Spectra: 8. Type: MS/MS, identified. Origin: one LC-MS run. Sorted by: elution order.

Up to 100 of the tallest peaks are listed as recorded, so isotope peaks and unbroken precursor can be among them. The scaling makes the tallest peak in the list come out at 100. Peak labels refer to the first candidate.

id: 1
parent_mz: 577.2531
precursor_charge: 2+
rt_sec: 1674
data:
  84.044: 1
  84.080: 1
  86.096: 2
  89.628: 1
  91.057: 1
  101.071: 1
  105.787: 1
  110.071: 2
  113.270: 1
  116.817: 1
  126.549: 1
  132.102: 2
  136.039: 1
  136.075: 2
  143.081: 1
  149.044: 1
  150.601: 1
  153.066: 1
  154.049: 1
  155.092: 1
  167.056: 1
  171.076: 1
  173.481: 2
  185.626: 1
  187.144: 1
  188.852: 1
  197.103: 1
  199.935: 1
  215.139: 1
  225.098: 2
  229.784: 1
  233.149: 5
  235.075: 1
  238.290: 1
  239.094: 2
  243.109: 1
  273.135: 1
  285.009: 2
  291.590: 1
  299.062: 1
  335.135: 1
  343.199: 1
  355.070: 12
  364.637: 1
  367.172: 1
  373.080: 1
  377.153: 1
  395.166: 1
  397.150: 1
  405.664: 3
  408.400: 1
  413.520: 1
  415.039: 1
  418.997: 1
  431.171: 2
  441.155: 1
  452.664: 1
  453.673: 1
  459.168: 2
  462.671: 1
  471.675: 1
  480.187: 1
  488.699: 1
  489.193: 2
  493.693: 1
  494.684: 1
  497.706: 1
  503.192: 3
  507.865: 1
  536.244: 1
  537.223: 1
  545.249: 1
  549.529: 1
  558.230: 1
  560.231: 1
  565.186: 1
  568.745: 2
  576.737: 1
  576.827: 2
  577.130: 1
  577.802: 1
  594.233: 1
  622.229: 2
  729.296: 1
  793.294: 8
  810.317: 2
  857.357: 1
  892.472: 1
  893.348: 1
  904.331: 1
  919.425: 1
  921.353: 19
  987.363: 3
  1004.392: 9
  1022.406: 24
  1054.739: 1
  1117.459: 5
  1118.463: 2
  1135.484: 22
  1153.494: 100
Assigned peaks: imm(Q-NH3) 84.04, imm(L/I) 86.10, imm(Q) 101.07, imm(H) 110.07, y1 132.10, imm(Y) 136.08, b2-CH4SO 171.08, y2-H2O 215.14, y2 233.15, b2 235.08, int. YGN 335.14, y3-H2O 343.20, b4-CH4SO 395.17, b7(2+) 397.15, a4 431.17, b4-H2O 441.16, b8-NH3(2+) 452.66, b4 459.17, b9-NH3(2+) 503.19, prec-CH4SO(2+) 545.25, b5-CH4SO 558.23, prec-NH3(2+) 568.75, a5 594.23, b5 622.23, b7-CH4SO 729.30, b7 793.29, b8-CH4SO 857.36, b8-NH3 904.33, y8 919.43, b8 921.35, b9-H2O 1004.39, b9 1022.41, prec 1153.49
Candidates, best first: {"SM[+15.9949]SHYGNQTL": 0.99}
Modifications: oxidation on M2
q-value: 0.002
Organism: Homo sapiens
Precursor neutral mass: 1152.492 Da

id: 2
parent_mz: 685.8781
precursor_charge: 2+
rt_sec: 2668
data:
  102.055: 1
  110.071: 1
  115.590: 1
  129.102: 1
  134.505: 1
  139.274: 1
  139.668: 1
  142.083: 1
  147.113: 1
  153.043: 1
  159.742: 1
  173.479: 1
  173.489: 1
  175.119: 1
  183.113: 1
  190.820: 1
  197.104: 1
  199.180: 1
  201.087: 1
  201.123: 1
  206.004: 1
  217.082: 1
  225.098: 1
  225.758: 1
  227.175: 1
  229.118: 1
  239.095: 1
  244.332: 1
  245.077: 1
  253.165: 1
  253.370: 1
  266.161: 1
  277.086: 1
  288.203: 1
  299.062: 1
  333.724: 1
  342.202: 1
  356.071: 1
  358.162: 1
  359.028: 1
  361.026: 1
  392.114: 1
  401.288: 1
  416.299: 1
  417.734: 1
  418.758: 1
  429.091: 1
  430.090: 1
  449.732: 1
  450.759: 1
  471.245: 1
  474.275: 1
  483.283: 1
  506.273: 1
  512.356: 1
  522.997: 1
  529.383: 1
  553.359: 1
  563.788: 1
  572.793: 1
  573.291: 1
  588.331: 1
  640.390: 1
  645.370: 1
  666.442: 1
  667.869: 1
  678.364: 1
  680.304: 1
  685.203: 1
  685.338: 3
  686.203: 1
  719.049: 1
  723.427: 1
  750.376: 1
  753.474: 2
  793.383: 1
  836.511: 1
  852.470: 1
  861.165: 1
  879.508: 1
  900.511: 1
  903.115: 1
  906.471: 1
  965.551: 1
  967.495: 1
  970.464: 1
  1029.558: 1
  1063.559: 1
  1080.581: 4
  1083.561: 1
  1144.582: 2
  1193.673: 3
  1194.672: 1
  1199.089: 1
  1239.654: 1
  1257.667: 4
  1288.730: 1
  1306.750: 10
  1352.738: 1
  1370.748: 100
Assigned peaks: imm(E) 102.06, imm(H) 110.07, a2 199.18, b2 227.18, y2 288.20, y5(2+) 333.72, b3 342.20, y3 401.29, y7-CH4SO(2+) 418.76, y7(2+) 450.76, b4 471.25, y8-H2O(2+) 506.27, y4-NH3 512.36, y4 529.38, y9-H2O(2+) 563.79, y9(2+) 572.79, y9(2+) isotope 573.29, y5 666.44, y6 753.47, y7-CH4SO 836.51, y7 900.51, b8-CH4SO 906.47, y8-CH4SO 965.55, b8 970.46, y8 1029.56, y9-CH4SO 1080.58, b9 1083.56, y9 1144.58, y10-CH4SO 1193.67, y10-CH4SO isotope 1194.67, b10 1239.65, y10 1257.67, prec 1370.75
Candidates, best first: {"ILDEM[+15.9949]SHKLRL": 0.90}
Modifications: oxidation on M5
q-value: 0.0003
Organism: Homo sapiens
Precursor neutral mass: 1369.742 Da

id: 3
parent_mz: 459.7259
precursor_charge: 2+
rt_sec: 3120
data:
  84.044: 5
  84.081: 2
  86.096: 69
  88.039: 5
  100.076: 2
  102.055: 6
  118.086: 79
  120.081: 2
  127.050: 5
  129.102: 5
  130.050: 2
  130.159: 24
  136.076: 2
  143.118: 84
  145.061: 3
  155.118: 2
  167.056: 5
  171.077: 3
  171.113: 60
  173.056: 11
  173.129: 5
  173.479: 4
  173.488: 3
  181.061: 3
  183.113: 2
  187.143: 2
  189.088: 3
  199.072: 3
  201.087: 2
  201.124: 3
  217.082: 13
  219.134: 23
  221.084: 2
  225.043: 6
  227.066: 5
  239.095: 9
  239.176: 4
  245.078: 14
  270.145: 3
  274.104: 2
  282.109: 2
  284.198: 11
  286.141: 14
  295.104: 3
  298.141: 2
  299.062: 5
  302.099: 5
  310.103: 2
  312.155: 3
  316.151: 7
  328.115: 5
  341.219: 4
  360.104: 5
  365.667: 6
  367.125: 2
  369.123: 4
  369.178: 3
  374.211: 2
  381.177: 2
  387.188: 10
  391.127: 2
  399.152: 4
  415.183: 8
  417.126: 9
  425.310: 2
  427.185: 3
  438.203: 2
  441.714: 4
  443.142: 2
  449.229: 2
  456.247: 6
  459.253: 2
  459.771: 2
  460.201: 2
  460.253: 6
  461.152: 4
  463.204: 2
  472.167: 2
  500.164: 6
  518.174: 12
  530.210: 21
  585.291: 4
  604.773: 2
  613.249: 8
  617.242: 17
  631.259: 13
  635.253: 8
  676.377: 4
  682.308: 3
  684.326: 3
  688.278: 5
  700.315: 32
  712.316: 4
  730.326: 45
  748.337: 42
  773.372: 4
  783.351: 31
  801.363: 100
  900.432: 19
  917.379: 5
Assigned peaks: imm(E-H2O) 84.04, imm(L/I) 86.10, imm(D) 88.04, y1-H2O 100.08, imm(E) 102.06, y1 118.09, a2 143.12, int. GD-CO 145.06, b2 171.11, int. GD 173.06, int. DT-CO 189.09, int. DT-H2O 199.07, y2-H2O 201.12, int. DT 217.08, y2 219.13, int. DE-H2O 227.07, int. DE 245.08, b3 284.20, int. IGD 286.14, int. GDE 302.10, y3-H2O 316.15, b4 341.22, int. DED 360.10, int. IGDE 415.18, int. GDED 417.13, b5 456.25, int. DEDT 461.15, y4 463.20, b6 585.29, y6-H2O 617.24, y6 635.25, b7-H2O 682.31, b7 700.32, y7-H2O 730.33, y7 748.34, a8 773.37, b8-H2O 783.35, b8 801.36
Candidates, best first: {"AVIGDEDTV": 0.99}
Modifications: none
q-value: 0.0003
Organism: Homo sapiens
Precursor neutral mass: 917.437 Da

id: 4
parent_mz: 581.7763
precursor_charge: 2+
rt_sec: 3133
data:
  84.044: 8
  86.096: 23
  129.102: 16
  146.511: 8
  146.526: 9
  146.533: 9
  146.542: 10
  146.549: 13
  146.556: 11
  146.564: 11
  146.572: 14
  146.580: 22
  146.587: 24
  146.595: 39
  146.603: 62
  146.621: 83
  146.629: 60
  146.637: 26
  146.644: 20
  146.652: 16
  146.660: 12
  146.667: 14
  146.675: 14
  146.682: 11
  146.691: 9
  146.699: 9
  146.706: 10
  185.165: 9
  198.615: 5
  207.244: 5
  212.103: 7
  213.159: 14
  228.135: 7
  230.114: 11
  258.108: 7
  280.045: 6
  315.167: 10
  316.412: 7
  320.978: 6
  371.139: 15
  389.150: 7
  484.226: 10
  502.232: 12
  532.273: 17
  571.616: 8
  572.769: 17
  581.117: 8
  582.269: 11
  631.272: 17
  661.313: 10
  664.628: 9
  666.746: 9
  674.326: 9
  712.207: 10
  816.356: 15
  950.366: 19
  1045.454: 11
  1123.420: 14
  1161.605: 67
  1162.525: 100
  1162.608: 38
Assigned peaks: imm(E-H2O) 84.04, imm(L/I) 86.10, y2-H2O 228.14, a2 230.11, b2 258.11, b3-H2O 371.14, b3 389.15, b4-H2O 484.23, b4 502.23, y5 532.27, prec-H2O(2+) 572.77, b5 631.27, y6 661.31, b7 816.36, b9 1045.45
Candidates, best first: {"EQMLEGQTQV": 0.99}
Modifications: none
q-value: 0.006
Organism: Homo sapiens
Precursor neutral mass: 1161.538 Da

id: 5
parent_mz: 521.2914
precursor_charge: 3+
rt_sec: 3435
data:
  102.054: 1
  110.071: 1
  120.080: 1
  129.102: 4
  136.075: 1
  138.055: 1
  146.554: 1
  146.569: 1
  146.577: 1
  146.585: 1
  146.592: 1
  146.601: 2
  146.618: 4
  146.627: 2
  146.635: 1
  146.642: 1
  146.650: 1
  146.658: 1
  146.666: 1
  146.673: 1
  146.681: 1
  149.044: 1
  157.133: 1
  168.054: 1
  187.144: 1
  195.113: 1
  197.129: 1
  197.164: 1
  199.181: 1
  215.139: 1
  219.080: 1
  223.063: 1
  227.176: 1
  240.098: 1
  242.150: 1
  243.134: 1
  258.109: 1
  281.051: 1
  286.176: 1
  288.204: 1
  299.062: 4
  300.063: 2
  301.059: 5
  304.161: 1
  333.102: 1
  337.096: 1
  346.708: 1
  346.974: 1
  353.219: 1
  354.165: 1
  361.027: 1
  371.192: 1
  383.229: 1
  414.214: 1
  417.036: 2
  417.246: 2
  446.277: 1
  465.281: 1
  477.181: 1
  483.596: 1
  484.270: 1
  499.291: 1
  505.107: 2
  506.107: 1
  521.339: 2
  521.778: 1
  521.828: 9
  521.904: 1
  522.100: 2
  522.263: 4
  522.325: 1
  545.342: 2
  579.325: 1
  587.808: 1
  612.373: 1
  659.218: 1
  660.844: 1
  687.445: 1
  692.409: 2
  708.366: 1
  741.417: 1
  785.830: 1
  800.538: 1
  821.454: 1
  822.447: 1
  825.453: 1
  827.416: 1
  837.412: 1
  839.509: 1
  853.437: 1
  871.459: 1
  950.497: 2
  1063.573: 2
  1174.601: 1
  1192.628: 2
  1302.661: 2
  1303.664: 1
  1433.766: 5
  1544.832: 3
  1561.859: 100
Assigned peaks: imm(E) 102.05, imm(F) 120.08, y2 288.20, y5(2+) 346.71, b3-NH3 353.22, y3 417.25, b4 499.29, y4 545.34, y9-H2O(2+) 587.81, b5 612.37, y10(2+) 660.84, y5 692.41, b6 741.42, y6 821.45, b7-NH3 853.44, y7 950.50, y8 1063.57, y9-H2O 1174.60, y9 1192.63, y10-H2O 1302.66, y10-H2O isotope 1303.66, y11 1433.77, prec 1561.86
Candidates, best first: {"KLQEIEEFKERL": 0.90}
Modifications: none
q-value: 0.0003
Organism: Homo sapiens
Precursor neutral mass: 1560.852 Da

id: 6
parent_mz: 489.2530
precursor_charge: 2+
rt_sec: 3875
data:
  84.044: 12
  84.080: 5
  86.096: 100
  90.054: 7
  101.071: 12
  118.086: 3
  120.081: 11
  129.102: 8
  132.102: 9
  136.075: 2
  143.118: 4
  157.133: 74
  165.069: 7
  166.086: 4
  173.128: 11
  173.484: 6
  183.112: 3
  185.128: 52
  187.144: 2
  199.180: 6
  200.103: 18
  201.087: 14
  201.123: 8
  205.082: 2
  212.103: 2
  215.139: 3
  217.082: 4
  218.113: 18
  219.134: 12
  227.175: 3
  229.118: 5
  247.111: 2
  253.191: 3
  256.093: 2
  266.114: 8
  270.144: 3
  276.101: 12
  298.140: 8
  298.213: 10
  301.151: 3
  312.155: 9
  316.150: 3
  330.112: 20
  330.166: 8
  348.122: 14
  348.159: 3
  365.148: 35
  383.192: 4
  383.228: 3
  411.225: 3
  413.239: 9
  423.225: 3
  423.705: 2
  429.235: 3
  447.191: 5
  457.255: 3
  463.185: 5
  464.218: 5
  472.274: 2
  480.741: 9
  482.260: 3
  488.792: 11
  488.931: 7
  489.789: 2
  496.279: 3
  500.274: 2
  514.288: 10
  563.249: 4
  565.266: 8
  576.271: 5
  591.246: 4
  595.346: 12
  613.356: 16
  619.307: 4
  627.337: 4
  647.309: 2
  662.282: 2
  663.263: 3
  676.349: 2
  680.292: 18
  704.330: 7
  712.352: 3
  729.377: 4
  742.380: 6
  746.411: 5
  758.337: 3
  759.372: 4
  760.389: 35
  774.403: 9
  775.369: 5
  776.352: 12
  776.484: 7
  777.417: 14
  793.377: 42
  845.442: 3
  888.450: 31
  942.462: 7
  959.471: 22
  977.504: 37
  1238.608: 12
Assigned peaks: imm(Q-NH3) 84.04, imm(L/I) 86.10, y1 90.05, imm(Q) 101.07, a2 157.13, int. TV-CO 173.13, int. TV-H2O 183.11, b2 185.13, int. LL-CO 199.18, y2-H2O 200.10, y2-NH3 201.09, int. TV 201.12, int. DT 217.08, y2 218.11, int. LL 227.18, int. LD 229.12, int. VM[+15.9949] 247.11, int. M[+15.9949]Q 276.10, int. DTV-H2O 298.14, b3 298.21, y3-CH4SO 301.15, int. LDT-H2O 312.16, int. DTV 316.15, int. LDT 330.17, y3-NH3 348.12, int. TVM[+15.9949] 348.16, y3 365.15, b4 413.24, int. LDTV 429.24, y4-NH3 447.19, prec-CH4SO(2+) 457.26, int. DTVM[+15.9949] 463.19, y4 464.22, prec-NH3(2+) 480.74, b5-H2O 496.28, b5 514.29, y5 565.27, b6-H2O 595.35, b6 613.36, y6-H2O 662.28, y6-NH3 663.26, y6 680.29, y7-CH4SO 729.38, b7-H2O 742.38, b7 760.39, y7-H2O 775.37, y7-NH3 776.35, y7 793.38, b8 888.45, prec 977.50
Candidates, best first: {"ALLDTVM[+15.9949]QA": 0.99}
Modifications: oxidation on M7
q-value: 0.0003
Organism: Homo sapiens
Precursor neutral mass: 976.491 Da

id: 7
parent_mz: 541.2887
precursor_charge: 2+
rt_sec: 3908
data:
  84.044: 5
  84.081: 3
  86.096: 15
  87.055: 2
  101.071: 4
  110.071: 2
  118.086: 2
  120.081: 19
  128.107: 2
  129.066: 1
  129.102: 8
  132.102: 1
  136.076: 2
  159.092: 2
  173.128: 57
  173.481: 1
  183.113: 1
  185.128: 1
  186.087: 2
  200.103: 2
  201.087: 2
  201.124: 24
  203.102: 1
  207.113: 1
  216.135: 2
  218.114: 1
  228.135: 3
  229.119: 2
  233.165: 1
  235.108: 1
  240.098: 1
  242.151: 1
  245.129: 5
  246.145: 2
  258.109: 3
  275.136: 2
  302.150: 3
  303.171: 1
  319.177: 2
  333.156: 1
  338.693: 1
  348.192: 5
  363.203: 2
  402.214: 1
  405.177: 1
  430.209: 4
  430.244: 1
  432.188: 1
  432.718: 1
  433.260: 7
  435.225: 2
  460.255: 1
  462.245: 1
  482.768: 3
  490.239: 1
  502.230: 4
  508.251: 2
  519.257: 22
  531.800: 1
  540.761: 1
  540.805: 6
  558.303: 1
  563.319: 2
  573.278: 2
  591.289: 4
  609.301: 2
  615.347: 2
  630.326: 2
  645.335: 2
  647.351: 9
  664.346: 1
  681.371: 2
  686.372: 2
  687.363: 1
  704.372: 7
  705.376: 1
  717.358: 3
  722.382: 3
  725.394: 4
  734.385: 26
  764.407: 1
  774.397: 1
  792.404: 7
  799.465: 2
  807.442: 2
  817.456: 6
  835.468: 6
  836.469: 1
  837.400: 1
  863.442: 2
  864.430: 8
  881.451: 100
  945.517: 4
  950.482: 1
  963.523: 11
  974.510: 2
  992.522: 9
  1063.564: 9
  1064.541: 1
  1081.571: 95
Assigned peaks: imm(Q-NH3) 84.04, imm(K-NH3) 84.08, imm(L/I) 86.10, imm(Q) 101.07, imm(F) 120.08, a2 173.13, b2-H2O 183.11, int. GQ 186.09, y2-H2O 200.10, y2-NH3 201.09, b2 201.12, int. FS-CO 207.11, int. SK 216.14, y2 218.11, int. FS 235.11, int. PF 245.13, y3-NH3 258.11, y3 275.14, int. PFG 302.15, int. FGQ 333.16, b3 348.19, int. FSK 363.20, y4-NH3 405.18, int. PFGQ 430.21, int. KPFG 430.24, y8-NH3(2+) 432.72, b4 435.23, int. FSKP 460.26, y5-NH3 502.23, y5 519.26, b5 563.32, y6-NH3 630.33, y6 647.35, y7-NH3 717.36, y7 734.39, b7 807.44, y8-H2O 863.44, y8-NH3 864.43, y8 881.45, b9-H2O 974.51, b9 992.52, prec 1081.57
Candidates, best first: {"SLFSKPFGQA": 0.99}
Modifications: none
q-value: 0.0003
Organism: Homo sapiens
Precursor neutral mass: 1080.563 Da
Likely also present: EQIHTILQV (2+, m/z 540.81): y1 118.09, y2 246.15, b4 508.25, b5 609.30, b6 722.38, b7 835.47, b8 963.52

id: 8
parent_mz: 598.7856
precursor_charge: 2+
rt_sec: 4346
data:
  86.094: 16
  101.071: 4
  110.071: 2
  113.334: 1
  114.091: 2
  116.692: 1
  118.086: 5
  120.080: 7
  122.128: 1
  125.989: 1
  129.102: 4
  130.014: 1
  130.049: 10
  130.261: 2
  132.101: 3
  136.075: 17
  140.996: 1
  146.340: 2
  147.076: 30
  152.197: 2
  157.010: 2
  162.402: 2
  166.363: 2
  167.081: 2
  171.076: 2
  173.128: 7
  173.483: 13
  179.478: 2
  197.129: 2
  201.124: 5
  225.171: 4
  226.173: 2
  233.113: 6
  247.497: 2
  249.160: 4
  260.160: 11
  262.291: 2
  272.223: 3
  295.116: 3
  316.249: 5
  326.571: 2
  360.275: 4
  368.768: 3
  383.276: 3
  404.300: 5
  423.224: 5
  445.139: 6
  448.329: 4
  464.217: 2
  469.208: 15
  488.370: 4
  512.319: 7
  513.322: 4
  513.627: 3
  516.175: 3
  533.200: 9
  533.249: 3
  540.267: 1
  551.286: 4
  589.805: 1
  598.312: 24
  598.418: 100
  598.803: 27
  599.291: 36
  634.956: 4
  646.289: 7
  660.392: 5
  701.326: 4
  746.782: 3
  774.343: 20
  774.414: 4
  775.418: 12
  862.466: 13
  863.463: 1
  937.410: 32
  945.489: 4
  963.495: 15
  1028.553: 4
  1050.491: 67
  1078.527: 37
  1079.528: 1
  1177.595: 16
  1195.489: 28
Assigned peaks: imm(L/I) 86.09, a1 101.07, y1-NH3 130.05, imm(Y) 136.08, y1 147.08, y2 260.16, y3 423.22, b4-NH3 445.14, b5-NH3 516.18, b5 533.20, y4 551.29, b6 646.29, b7 774.34, b8 937.41, b9 1050.49
Candidates, best first: {"QM[+15.9949]ADALQYLQ": 0.98}
Modifications: oxidation on M2
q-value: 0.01
Precursor neutral mass: 1195.557 Da

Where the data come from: The specimen is from Homo sapiens. Recorded for this sample: run type: fraction series; strain: SK-N-MC expressing HLA-A*02:01; material: cells; health: Ewing sarcoma; treatment: untreated; extract: HLA class I peptides (bb7.2 immunoprecipitation); fraction: 3. These are peptides measured without any protease digest. Instrument used: Orbitrap Fusion.